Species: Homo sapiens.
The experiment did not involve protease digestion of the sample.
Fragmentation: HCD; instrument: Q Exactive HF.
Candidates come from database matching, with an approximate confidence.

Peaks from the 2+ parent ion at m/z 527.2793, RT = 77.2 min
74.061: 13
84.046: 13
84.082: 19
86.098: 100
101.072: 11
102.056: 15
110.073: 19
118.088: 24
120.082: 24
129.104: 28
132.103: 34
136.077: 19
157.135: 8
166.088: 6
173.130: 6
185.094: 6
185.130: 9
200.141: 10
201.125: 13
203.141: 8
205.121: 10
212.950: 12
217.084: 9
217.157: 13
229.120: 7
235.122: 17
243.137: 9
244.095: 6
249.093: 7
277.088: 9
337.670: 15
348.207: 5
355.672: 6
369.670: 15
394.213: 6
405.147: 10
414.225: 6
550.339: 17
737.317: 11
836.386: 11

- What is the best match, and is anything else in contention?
  1. M[Oxidation]EQVPHIAL [99%]

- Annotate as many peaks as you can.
  86.098 is immonium L/I | 132.103 is y1 | 110.073 is immonium H | 550.339 is y5 | 369.670 is b6++ | 102.056 is immonium E | 84.046 is immonium E-H2O | 101.072 is immonium Q | 405.147 is b3 | 277.088 is b2 | 185.130 is y2-H2O | 203.141 is y2 | 249.093 is a2 | 348.207 is int(PHI)

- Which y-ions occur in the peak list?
  y1, y2 and y5.

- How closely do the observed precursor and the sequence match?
  The error is +11.0 ppm, given a calculated m/z of 527.2735.

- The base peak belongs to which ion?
  That peak, m/z 86.098, is immonium L/I: the immonium ion of leucine or isoleucine.